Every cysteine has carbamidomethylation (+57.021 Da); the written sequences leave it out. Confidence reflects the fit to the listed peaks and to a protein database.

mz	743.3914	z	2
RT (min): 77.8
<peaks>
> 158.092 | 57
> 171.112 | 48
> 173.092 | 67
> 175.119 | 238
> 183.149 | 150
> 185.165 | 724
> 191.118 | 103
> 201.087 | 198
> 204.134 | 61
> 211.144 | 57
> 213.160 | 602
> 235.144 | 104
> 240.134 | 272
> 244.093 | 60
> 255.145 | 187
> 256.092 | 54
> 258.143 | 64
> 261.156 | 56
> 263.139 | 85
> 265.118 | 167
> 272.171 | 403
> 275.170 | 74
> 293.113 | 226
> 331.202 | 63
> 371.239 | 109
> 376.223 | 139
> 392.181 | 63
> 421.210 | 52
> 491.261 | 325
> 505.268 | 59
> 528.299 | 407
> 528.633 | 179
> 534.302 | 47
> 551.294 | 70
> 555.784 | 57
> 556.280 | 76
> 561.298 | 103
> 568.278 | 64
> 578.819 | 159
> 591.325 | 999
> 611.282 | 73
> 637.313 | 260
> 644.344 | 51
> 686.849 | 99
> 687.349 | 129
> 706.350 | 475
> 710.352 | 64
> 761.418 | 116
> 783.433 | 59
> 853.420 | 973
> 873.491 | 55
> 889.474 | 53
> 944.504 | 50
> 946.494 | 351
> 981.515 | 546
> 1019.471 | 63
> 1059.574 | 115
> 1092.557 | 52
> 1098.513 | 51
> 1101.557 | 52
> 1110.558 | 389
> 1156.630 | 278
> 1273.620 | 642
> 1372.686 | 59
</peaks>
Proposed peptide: IVYEKFDGYVPR
ID confidence: secure
Chemical formula: C71H104N16O19 | Calculated monoisotopic mass: 1484.7664 Da | Explained intensity: 72% | From protein: Oligopeptide ABC transporter, periplasmic oligopeptide-binding protein (SPO1210, Q5LU48) | Protein positions: 208-219 | Taxon: Ruegeria pomeroyi | Neutral mass: 1484.768 Da
Ions assigned: 158.092 -> y1-17, 175.119 -> y1, 185.165 -> a2, 213.160 -> b2, 235.144 -> VY-28 internal, 240.134 -> EK-18 internal, 255.145 -> y2-17, 258.143 -> EK internal, 263.139 -> VY internal, 265.118 -> YE-28 internal, 272.171 -> y2, 293.113 -> YE internal, 371.239 -> y3, 376.223 -> b3, 392.181 -> VYE internal, 421.210 -> YEK internal, 491.261 -> y8(2+), 505.268 -> b4, 534.302 -> y4, 555.784 -> y9(2+), 568.278 -> YEKF internal, 591.325 -> y5, 637.313 -> y10(2+), 686.849 -> y11(2+), 687.349 -> y11(2+) iso1, 706.350 -> y6, 853.420 -> y7, 981.515 -> y8, 1092.557 -> y9-18, 1098.513 -> b9-17, 1110.558 -> y9, 1273.620 -> y10, 1372.686 -> y11
Probable second peptide in the scan: AEMPIGQSIGETVR, charge 2, m/z 744.38; its peaks: 201.087 -> b2, 561.298 -> y5, 761.418 -> y7, 889.474 -> y8, 946.494 -> y9, 1059.574 -> y10, 1156.630 -> y11

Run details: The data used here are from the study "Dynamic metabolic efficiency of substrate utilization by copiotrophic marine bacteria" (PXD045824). The study's record names Alteromonas macleodii and Ruegeria pomeroyi DSS-3. Protease used: trypsin. The measurements were made on Orbitrap Fusion.